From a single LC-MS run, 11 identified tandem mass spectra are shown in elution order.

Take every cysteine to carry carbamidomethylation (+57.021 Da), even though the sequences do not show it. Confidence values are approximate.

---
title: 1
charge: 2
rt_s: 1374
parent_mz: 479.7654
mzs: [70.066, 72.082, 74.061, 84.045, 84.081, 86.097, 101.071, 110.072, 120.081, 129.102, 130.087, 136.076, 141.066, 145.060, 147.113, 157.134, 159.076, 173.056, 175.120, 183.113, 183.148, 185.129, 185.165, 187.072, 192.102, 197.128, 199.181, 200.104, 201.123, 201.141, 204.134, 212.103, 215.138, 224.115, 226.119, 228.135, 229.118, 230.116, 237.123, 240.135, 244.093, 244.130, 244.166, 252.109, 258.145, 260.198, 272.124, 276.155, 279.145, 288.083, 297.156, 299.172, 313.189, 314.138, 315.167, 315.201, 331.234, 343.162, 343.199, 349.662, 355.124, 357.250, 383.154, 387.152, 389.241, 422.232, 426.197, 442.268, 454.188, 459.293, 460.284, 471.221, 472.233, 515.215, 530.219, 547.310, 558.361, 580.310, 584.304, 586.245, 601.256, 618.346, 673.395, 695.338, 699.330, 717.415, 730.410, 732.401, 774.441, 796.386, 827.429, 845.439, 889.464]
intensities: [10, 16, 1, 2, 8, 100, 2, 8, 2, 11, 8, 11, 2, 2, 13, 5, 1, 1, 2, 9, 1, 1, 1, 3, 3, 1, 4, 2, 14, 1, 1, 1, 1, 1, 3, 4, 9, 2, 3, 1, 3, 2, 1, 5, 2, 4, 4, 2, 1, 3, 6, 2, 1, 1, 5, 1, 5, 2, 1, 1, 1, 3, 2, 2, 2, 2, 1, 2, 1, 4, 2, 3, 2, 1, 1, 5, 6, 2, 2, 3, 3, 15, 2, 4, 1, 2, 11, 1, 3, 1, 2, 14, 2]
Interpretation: LDGDVQALK 0.99
Marked peaks: 147.113 is y1, 260.198 is y2, 331.234 is y3, 459.293 is y4, 558.361 is y5, 673.395 is y6, 730.410 is y7, 845.439 is y8, 229.118 is b2, 699.330 is b7, 129.102 is y1-H2O, 130.087 is y1-NH3, 442.268 is y4-NH3, 827.429 is y8-H2O, 383.154 is b4-H2O, 201.123 is a2, 258.145 is a3, 145.060 is int. DG-CO, 157.134 is int. AL-CO, 173.056 is int. DG, 185.129 is int. AL, 200.104 is int. QA, 228.135 is int. VQ, 272.124 is int. GDV, 288.083 is int. DGD, 299.172 is int. VQA, 313.189 is int. QAL, 343.162 is int. DVQ, 387.152 is int. DGDV, 72.082 is imm. V, 84.045 is imm. Q-NH3, 84.081 is imm. K-NH3, 86.097 is imm. L/I, 101.071 is imm. Q
Further peaks fit a co-eluting peptide: GGHMFAPLK, charge 2, m/z 479.25; its peaks: 252.109 is b3, 357.250 is y3, 530.219 is b5, 601.256 is b6

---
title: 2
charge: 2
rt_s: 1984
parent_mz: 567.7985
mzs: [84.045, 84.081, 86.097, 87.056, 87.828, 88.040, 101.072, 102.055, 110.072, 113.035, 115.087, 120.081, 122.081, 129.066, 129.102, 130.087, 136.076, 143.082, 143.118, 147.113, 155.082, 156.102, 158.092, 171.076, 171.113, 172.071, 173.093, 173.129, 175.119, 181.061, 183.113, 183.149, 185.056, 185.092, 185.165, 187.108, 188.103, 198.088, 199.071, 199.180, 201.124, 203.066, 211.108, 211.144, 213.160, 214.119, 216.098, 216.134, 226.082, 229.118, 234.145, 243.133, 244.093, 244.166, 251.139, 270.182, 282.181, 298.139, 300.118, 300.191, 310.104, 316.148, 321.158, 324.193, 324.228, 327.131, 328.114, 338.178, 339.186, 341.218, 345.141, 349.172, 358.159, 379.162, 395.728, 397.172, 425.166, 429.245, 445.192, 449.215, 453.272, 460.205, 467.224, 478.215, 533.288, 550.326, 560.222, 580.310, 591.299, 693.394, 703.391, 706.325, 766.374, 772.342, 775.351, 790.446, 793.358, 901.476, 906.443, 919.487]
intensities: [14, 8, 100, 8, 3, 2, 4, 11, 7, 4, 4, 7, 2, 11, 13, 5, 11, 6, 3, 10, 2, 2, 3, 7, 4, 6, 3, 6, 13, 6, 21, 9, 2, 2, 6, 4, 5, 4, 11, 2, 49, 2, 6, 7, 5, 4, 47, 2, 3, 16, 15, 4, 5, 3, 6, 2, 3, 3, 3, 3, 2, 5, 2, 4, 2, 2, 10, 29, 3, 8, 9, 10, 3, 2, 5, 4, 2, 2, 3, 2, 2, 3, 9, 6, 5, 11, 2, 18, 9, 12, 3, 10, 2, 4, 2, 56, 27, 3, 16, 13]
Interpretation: TNEPILEYR 0.90
Marked peaks: 175.119 is y1, 467.224 is y3, 580.310 is y4, 693.394 is y5, 790.446 is y6, 395.728 is y6++, 919.487 is y7, 216.098 is b2, 345.141 is b3, 158.092 is y1-NH3, 321.158 is y2-NH3, 449.215 is y3-H2O, 901.476 is y7-H2O, 198.088 is b2-H2O, 199.071 is b2-NH3, 327.131 is b3-H2O, 328.114 is b3-NH3, 425.166 is b4-NH3, 188.103 is a2, 183.149 is int. PI-CO, 211.144 is int. PI, 226.082 is int. NE-H2O, 243.133 is int. LE, 244.093 is int. NE, 324.228 is int. PIL, 453.272 is int. EPIL, 84.045 is imm. E-H2O, 86.097 is imm. L/I, 87.056 is imm. N, 102.055 is imm. E, 136.076 is imm. Y

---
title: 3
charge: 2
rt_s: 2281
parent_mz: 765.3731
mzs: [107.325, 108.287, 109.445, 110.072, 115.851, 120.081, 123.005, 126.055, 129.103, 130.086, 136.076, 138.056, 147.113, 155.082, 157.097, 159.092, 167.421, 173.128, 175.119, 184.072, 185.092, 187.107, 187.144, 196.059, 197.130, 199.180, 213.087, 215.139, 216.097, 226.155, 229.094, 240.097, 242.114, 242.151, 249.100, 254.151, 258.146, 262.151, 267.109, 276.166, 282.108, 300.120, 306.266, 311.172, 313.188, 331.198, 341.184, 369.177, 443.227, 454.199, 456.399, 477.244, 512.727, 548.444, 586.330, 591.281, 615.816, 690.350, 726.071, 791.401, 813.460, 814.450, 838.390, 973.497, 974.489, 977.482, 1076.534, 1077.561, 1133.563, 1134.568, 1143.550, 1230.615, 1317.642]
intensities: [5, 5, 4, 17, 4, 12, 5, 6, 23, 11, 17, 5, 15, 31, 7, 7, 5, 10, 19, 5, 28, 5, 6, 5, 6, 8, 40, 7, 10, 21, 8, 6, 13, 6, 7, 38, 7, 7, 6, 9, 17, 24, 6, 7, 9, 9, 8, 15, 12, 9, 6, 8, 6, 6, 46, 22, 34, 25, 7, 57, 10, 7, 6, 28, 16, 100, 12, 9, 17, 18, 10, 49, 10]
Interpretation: DPSPGVWTVNTNSR 0.99
Marked peaks: 175.119 is y1, 262.151 is y2, 477.244 is y4, 591.281 is y5, 690.350 is y6, 791.401 is y7, 977.482 is y8, 1076.534 is y9, 1133.563 is y10, 1230.615 is y11, 615.816 is y11++, 1317.642 is y12, 213.087 is b2, 300.120 is b3, 454.199 is b5, 282.108 is b3-H2O, 185.092 is a2, 129.103 is int. GV-CO, 155.082 is int. PG, 157.097 is int. GV, 216.097 is int. NT, 242.114 is int. SPG, 254.151 is int. PGV, 341.184 is int. SPGV, 159.092 is imm. W, 1134.568 is y10 iso1

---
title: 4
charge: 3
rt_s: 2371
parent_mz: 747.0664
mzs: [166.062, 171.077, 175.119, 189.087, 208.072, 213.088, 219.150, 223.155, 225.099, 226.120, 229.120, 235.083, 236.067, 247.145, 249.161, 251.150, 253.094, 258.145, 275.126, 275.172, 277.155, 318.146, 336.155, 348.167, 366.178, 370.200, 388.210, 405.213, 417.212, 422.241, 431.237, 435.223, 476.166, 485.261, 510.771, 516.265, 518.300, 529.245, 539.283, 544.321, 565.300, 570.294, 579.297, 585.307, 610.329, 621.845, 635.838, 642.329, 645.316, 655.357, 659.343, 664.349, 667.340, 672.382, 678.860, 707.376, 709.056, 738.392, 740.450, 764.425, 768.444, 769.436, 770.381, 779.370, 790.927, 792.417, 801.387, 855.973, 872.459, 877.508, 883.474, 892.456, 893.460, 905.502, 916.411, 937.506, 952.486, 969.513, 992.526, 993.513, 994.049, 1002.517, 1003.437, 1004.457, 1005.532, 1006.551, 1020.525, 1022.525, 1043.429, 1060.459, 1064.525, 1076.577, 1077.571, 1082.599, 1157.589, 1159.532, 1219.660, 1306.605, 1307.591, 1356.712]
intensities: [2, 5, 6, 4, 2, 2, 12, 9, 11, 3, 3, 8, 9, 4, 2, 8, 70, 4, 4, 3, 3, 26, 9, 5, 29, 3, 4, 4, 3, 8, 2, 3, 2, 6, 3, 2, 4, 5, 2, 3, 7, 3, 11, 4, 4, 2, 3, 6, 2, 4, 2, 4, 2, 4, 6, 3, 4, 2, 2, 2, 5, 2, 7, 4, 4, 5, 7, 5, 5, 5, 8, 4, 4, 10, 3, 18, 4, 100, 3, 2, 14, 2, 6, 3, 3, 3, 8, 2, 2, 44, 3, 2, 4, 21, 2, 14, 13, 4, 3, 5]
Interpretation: DHIYLQLHHLPAEQLQQR 0.99
Marked peaks: 175.119 is y1, 431.237 is y3, 544.321 is y4, 672.382 is y5, 872.459 is y7, 969.513 is y8, 485.261 is y8++, 1082.599 is y9, 1219.660 is y10, 610.329 is y10++, 1356.712 is y11, 678.860 is y11++, 855.973 is y14++, 937.506 is y15++, 994.049 is y16++, 253.094 is b2, 366.178 is b3, 529.245 is b4, 642.329 is b5, 770.381 is b6, 883.474 is b7, 1020.525 is b8, 510.771 is b8++, 1157.589 is b9, 579.297 is b9++, 635.838 is b10++, 655.357 is y5-NH3, 952.486 is y8-NH3, 790.927 is y13-NH3++, 235.083 is b2-H2O, 348.167 is b3-H2O, 1002.517 is b8-H2O, 570.294 is b9-H2O++, 225.099 is a2, 992.526 is a8, 223.155 is int. HI-CO, 249.161 is int. IY-CO, 251.150 is int. HI, 275.126 is int. HH, 277.155 is int. IY, 388.210 is int. LHH, 405.213 is int. YLQ, 516.265 is int. QLHH, 518.300 is int. IYLQ, 539.283 is int. PAEQL, 667.340 is int. PAEQLQ

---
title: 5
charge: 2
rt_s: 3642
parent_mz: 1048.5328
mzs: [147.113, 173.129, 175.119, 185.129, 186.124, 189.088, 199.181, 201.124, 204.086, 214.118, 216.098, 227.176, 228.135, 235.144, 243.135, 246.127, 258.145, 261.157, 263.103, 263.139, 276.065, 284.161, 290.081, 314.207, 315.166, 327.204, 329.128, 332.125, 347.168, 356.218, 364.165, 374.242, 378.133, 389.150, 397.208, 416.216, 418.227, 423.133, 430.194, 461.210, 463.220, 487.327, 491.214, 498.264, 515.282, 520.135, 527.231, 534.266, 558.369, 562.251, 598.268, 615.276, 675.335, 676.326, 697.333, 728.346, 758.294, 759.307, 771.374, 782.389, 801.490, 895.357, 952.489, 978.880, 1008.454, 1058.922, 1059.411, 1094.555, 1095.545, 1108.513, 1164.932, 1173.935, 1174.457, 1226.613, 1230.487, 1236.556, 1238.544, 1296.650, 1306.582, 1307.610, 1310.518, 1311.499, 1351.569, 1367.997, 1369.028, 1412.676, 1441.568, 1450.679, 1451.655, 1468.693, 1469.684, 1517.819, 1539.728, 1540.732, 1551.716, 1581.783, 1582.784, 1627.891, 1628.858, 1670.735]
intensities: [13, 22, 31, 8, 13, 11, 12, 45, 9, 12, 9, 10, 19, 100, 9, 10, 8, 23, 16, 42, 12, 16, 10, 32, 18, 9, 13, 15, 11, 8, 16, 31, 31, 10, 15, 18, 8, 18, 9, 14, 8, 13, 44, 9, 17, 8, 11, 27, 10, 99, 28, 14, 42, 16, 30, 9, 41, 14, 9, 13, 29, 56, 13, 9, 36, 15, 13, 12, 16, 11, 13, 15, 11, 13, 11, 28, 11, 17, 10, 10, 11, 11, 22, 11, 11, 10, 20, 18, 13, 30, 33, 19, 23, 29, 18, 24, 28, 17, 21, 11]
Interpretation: TSINVLGDAMGAGIVYHYSK 0.90
Marked peaks: 147.113 is y1, 397.208 is y3, 534.266 is y4, 697.333 is y5, 1094.555 is y10, 1296.650 is y12, 1468.693 is y14, 1581.783 is y15, 189.088 is b2, 416.216 is b4, 515.282 is b5, 1450.679 is y14-H2O, 1451.655 is y14-NH3, 284.161 is b3-H2O, 498.264 is b5-NH3, 1469.684 is y14 iso1, 1582.784 is y15 iso1
Further peaks fit a co-eluting peptide: TVLIEPTSGNMGIALAYCGK, charge 2, m/z 1048.03; its peaks: 201.124 is b2, 314.207 is b3, 364.165 is y3, 527.231 is y4, 598.268 is y5, 782.389 is y7, 952.489 is y9, 1539.728 is y15

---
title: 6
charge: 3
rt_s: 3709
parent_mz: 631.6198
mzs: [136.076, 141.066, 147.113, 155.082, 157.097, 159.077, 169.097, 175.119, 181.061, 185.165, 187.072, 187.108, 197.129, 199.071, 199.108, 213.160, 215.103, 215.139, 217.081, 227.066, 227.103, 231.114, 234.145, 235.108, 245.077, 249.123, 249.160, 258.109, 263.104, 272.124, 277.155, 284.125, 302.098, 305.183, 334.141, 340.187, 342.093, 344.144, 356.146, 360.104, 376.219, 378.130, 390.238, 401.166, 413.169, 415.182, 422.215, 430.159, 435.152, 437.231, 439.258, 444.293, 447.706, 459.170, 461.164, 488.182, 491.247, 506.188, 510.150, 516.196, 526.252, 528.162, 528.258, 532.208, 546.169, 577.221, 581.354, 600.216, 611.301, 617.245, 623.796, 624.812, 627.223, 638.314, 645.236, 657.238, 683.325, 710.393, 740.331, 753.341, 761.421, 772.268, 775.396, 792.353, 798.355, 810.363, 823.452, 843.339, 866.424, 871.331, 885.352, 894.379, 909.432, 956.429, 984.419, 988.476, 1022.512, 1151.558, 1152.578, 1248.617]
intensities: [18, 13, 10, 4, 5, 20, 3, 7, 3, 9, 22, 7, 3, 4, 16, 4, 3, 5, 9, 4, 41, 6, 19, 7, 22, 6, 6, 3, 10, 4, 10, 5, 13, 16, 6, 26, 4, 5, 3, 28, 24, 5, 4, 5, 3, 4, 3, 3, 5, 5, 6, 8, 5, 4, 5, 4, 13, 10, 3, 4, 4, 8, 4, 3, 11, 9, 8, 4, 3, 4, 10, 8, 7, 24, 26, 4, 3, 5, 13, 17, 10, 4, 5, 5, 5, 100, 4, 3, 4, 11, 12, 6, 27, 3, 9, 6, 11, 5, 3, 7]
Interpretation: GEDEDVPELVGDFDAASK 0.99
Marked peaks: 147.113 is y1, 234.145 is y2, 305.183 is y3, 376.219 is y4, 491.247 is y5, 638.314 is y6, 753.341 is y7, 810.363 is y8, 909.432 is y9, 1022.512 is y10, 1151.558 is y11, 1248.617 is y12, 624.812 is y12++, 187.072 is b2, 302.098 is b3, 546.169 is b5, 645.236 is b6, 871.331 is b8, 984.419 is b9, 792.353 is y8-H2O, 528.162 is b5-H2O, 627.223 is b6-H2O, 159.077 is a2, 617.245 is a6, 843.339 is a8, 157.097 is int. VG, 185.165 is int. LV-CO, 187.108 is int. DV-CO, 197.129 is int. VP, 199.108 is int. PE-CO, 213.160 is int. LV, 215.103 is int. DV, 217.081 is int. ED-CO, 227.066 is int. ED-H2O, 227.103 is int. PE, 235.108 is int. DF-CO, 245.077 is int. ED, 258.109 is int. DAA, 263.104 is int. DF, 272.124 is int. VGD, 334.141 is int. FDA, 340.187 is int. PEL, 342.093 is int. DED-H2O, 344.144 is int. EDV, 360.104 is int. DED, 378.130 is int. DFD, 435.152 is int. GDFD, 439.258 is int. VPEL, 459.170 is int. DEDV, 611.301 is int. PELVGD

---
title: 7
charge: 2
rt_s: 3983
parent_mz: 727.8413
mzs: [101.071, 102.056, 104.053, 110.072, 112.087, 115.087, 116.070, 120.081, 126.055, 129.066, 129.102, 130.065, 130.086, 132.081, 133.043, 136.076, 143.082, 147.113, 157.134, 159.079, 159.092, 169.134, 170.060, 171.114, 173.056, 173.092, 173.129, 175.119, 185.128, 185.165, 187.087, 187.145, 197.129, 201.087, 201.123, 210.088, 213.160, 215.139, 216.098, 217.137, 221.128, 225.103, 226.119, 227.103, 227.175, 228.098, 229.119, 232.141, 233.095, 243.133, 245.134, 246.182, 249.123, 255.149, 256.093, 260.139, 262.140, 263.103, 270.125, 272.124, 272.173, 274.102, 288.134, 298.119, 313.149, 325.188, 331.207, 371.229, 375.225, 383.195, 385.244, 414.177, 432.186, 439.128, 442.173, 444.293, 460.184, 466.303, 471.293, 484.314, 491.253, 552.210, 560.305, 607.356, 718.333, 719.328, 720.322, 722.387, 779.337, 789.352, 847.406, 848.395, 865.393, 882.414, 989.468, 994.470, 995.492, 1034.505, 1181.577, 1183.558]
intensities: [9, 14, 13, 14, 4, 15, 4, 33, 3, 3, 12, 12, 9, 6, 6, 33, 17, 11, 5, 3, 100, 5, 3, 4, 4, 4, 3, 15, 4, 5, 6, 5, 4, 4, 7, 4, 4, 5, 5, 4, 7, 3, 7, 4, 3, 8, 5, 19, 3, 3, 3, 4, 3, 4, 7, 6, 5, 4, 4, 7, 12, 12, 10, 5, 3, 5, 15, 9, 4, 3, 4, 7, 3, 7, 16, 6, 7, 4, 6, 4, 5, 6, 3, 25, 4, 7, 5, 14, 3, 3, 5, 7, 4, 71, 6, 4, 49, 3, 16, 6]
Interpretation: DGTWICDYIVGR 0.99
Marked peaks: 175.119 is y1, 232.141 is y2, 331.207 is y3, 444.293 is y4, 607.356 is y5, 722.387 is y6, 882.414 is y7, 995.492 is y8, 1181.577 is y9, 173.056 is b2, 274.102 is b3, 460.184 is b4, 865.393 is y7-NH3, 256.093 is b3-H2O, 442.173 is b4-H2O, 432.186 is a4, 719.328 is precursor-NH3++, 185.165 is int. IV-CO, 213.160 is int. IV, 260.139 is int. TW-CO, 270.125 is int. TW-H2O, 288.134 is int. TW, 439.128 is int. CDY, 491.253 is int. DYIV, 552.210 is int. ICDY, 112.087 is imm. R-NH3, 133.043 is imm. C(cam), 136.076 is imm. Y, 159.092 is imm. W
Further peaks fit a co-eluting peptide: AAEWFDELDLDK, charge 2, m/z 726.34; its peaks: 143.082 is b2, 147.113 is y1, 262.140 is y2, 272.124 is b3, 375.225 is y3, 847.406 is y7, 994.470 is y8

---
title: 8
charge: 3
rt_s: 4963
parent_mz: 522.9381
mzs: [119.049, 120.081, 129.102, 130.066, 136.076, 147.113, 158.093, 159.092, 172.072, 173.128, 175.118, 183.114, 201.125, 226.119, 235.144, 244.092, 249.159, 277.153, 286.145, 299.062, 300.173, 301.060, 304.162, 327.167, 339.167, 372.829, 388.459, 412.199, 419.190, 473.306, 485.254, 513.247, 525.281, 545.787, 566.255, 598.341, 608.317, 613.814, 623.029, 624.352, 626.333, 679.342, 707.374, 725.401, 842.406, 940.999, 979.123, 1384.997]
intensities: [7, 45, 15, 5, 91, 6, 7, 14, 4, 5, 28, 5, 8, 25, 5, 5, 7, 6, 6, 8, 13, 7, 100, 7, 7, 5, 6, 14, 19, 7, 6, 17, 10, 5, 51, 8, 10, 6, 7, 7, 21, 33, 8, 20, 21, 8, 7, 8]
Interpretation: TPQWLVYLFDER 0.99
Marked peaks: 175.118 is y1, 304.162 is y2, 419.190 is y3, 566.255 is y4, 679.342 is y5, 842.406 is y6, 327.167 is b3, 513.247 is b4, 626.333 is b5, 725.401 is b6, 158.093 is y1-NH3, 608.317 is b5-H2O, 485.254 is a4, 226.119 is int. PQ, 249.159 is int. YL-CO, 277.153 is int. YL, 300.173 is int. WL, 412.199 is int. PQW, 525.281 is int. PQWL, 624.352 is int. PQWLV, 120.081 is imm. F, 136.076 is imm. Y, 159.092 is imm. W

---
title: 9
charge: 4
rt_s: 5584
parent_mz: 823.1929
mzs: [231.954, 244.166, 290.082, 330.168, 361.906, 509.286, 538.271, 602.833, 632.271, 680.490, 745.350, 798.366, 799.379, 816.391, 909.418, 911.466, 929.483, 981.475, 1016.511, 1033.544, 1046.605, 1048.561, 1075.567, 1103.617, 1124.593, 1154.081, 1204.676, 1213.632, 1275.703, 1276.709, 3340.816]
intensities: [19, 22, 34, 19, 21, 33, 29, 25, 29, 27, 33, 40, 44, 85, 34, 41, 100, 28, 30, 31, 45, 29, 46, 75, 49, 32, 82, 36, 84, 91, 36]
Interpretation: QTLCEIALIVTDSELNTIATGPDIVIHQPK 0.90
Marked peaks: 244.166 is y2, 509.286 is y4, 1046.605 is y9, 1103.617 is y10, 1204.676 is y11, 602.833 is y11++, 1275.703 is y12, 1124.593 is y21++, 632.271 is b5, 745.350 is b6, 816.391 is b7, 929.483 is b8, 798.366 is b7-H2O, 799.379 is b7-NH3, 911.466 is b8-H2O, 290.082 is int. CE, 330.168 is int. SEL, 1276.709 is y12 iso1

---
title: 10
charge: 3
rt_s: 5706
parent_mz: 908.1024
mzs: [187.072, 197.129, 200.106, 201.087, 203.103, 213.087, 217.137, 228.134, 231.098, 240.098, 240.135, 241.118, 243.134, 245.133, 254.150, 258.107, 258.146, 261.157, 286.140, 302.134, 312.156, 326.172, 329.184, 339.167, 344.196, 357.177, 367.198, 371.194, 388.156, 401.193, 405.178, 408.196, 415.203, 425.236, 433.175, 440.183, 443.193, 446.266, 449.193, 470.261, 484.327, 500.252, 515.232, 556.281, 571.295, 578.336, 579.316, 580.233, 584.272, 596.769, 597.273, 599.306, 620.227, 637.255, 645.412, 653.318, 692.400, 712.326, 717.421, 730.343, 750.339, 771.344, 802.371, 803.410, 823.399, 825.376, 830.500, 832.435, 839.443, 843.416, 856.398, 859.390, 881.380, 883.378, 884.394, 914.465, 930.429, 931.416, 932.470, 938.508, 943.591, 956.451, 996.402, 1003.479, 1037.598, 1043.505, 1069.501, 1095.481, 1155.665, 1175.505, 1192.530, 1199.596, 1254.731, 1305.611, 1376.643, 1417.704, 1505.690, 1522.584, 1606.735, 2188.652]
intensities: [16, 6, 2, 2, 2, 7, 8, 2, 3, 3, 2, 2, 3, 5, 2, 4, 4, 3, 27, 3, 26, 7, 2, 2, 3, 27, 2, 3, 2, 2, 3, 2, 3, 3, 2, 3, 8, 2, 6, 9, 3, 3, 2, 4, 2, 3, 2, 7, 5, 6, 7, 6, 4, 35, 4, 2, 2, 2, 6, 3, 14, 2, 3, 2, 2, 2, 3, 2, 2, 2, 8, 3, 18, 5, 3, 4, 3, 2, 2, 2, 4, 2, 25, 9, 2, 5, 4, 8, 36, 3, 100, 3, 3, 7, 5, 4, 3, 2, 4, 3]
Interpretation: DAVAIEQEFLTEALPVDMIGMNCR 0.99
Marked peaks: 449.193 is y3, 580.233 is y4, 637.255 is y5, 750.339 is y6, 881.380 is y7, 996.402 is y8, 1095.481 is y9, 1192.530 is y10, 596.769 is y10++, 1305.611 is y11, 653.318 is y11++, 1376.643 is y12, 1505.690 is y13, 1606.735 is y14, 187.072 is b2, 286.140 is b3, 357.177 is b4, 470.261 is b5, 599.306 is b6, 856.398 is b8, 1003.479 is b9, 620.227 is y5-NH3, 1175.505 is y10-NH3, 339.167 is b4-H2O, 1199.596 is b11-H2O, 258.146 is a3, 329.184 is a4, 197.129 is int. PV, 201.087 is int. EA, 203.103 is int. TE-CO, 213.087 is int. TE-H2O, 217.137 is int. MI-CO, 231.098 is int. TE, 240.098 is int. EQ-H2O, 243.134 is int. IE, 245.133 is int. MI, 258.107 is int. EQ, 302.134 is int. TEA, 312.156 is int. PVD, 371.194 is int. IEQ, 405.178 is int. QEF, 443.193 is int. PVDM, 556.281 is int. PVDMI, 597.273 is y10++ iso1

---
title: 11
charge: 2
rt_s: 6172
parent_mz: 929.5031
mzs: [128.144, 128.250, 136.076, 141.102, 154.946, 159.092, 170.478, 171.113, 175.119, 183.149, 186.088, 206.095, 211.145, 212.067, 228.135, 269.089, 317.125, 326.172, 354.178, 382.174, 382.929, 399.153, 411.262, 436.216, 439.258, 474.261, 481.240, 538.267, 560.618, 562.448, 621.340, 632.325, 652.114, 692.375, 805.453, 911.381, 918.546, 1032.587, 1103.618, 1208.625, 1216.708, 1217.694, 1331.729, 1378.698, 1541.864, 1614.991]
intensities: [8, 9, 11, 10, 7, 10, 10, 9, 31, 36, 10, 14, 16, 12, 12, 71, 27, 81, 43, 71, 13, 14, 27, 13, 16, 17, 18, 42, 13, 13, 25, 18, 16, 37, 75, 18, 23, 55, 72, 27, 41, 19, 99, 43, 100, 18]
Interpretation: MGQPIDIANIIAFLADR 0.99
Marked peaks: 175.119 is y1, 474.261 is y4, 621.340 is y5, 692.375 is y6, 805.453 is y7, 918.546 is y8, 1032.587 is y9, 1103.618 is y10, 1216.708 is y11, 1331.729 is y12, 1541.864 is y14, 317.125 is b3, 183.149 is int. PI-CO, 186.088 is int. GQ, 211.145 is int. PI, 228.135 is int. NI, 326.172 is int. PID, 439.258 is int. PIDI

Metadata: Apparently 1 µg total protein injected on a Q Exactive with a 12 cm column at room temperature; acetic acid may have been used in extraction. Proteolysis was carried out with trypsin. Frag. method: HCD.